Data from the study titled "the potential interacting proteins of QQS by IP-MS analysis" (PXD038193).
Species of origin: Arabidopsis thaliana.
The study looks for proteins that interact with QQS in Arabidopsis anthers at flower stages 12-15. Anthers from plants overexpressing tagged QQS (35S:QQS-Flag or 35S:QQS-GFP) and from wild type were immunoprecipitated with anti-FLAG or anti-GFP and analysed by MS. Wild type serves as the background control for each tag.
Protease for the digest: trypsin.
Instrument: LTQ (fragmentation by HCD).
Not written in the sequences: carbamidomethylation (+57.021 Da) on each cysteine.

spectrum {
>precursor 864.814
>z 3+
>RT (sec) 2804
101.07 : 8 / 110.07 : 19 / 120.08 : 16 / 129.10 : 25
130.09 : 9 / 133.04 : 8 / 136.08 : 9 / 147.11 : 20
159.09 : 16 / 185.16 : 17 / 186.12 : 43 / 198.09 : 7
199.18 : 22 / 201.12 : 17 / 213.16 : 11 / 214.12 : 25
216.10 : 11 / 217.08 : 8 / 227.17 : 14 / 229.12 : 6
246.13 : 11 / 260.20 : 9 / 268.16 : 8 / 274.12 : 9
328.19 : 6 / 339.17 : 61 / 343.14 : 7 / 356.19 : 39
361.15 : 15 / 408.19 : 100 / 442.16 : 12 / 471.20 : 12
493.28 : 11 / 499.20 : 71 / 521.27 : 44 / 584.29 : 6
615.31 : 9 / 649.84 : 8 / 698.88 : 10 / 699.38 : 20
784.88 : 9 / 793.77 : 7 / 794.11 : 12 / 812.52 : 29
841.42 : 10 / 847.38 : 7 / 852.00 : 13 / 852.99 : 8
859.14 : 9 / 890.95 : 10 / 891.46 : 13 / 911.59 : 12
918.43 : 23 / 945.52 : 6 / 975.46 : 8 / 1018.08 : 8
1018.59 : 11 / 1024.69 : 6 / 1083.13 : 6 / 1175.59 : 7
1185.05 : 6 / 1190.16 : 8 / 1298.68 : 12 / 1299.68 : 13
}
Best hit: NVNTEGFKPNTQTHLVPVLATAIK
Conf.: 90%
Modifications: none
Chemical formula: C116H190N32O35
Monoisotopic mass: 2591.4071 Da
Bond coverage: 8 of 23
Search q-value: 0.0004
Peak annotations: 147.11 -> y1, 260.20 -> y2, 812.52 -> y8, 911.59 -> y9, 852.00 -> y16^2, 1018.08 -> y19^2, 1190.16 -> y22^2, 793.77 -> y22^3, 214.12 -> b2, 784.88 -> b14^2, 841.42 -> b15^2, 890.95 -> b16^2, 129.10 -> y1-H2O, 130.09 -> y1-NH3, 186.12 -> a2, 859.14 -> precursor-NH3^3, 101.07 -> immonium Q, 110.07 -> immonium H, 120.08 -> immonium F, 794.11 -> y22^3 M+1, 891.46 -> b16^2 M+1, 1018.59 -> y19^2 M+1